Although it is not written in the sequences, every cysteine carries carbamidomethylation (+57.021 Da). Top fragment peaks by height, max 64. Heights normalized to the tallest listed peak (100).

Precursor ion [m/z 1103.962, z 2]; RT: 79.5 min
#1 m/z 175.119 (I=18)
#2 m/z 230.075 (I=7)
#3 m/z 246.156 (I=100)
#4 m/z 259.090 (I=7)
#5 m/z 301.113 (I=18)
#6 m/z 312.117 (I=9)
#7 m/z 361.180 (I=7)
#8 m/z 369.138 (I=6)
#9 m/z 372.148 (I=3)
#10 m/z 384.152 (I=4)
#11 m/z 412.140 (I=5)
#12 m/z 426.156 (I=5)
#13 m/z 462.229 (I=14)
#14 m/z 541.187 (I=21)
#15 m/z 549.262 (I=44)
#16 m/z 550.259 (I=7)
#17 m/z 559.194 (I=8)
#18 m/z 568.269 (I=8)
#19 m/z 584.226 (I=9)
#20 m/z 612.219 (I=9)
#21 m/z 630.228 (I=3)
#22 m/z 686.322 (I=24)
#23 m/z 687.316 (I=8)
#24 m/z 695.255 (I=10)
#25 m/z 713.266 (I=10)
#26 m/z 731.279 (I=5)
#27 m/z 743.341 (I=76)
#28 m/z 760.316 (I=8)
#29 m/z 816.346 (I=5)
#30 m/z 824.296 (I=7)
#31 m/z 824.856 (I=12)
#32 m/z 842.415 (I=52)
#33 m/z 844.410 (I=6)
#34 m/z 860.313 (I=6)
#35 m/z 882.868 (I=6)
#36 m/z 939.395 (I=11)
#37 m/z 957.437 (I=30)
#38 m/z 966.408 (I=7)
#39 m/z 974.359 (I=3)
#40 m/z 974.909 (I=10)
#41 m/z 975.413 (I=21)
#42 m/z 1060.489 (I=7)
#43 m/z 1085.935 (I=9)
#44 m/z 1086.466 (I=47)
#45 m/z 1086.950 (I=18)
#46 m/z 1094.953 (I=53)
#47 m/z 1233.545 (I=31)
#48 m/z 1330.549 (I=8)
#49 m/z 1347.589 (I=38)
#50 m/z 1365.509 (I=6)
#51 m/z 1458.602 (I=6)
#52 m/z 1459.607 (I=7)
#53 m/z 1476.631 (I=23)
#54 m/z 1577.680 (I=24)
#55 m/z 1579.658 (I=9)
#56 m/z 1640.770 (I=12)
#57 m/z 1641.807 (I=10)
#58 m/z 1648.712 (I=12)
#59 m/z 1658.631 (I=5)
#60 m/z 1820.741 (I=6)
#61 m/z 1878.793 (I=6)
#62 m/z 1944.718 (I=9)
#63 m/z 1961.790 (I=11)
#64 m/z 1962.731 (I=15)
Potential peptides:
1. EQ(+0.98)AGGDATENFEDVGHSTDAR, confident, 99%
Modifications: deamidation on Q2; Chemical formula: C88H131N27O40; Source protein: Cytochrome b5 (CYB5A, P00167); Species: Homo sapiens; Order taken from the database: E1-Q2, G5-D6
Labelled peaks: y2 = 246.16 | y7 = 743.34 | precursor-H2O++ = 1094.95 | y8 = 842.42 | y10 = 1086.47 | y5 = 549.26 | y12 = 1347.59 | y11 = 1233.55 | y9 = 957.44 | y14 = 1577.68 | y6 = 686.32 | y13 = 1476.63 | b6-H2O = 541.19 | y19++ iso1 = 975.41 | y1 = 175.12 | AGGD internal = 301.11 | y4 = 462.23 | y15 = 1648.71 | y15++ = 824.86 | b19 = 1961.79 | y18++ = 939.40 | b8-H2O = 713.27 | y19++ = 974.91 | b3-H2O = 312.12 | b19-NH3 = 1944.72 | b7-H2O = 612.22 | b6 = 559.19 | y12-NH3 = 1330.55 | GGD internal = 230.08 | y3 = 361.18 | y13-NH3 = 1459.61 | b2 = 259.09 | y19-NH3++ = 966.41 | y17 = 1820.74 | y13-H2O = 1458.60 | b13 = 1365.51 | b4-H2O = 369.14 | b9 = 860.31 | y15-NH3++ = 816.35 | b16 = 1658.63 | b5-H2O = 426.16 | b8 = 731.28 | b7 = 630.23 | b10 = 974.36

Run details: The origin of the sample is Homo sapiens. The sample: strain: LoVo. The proteins were cleaved with trypsin. Fragmentation method: HCD.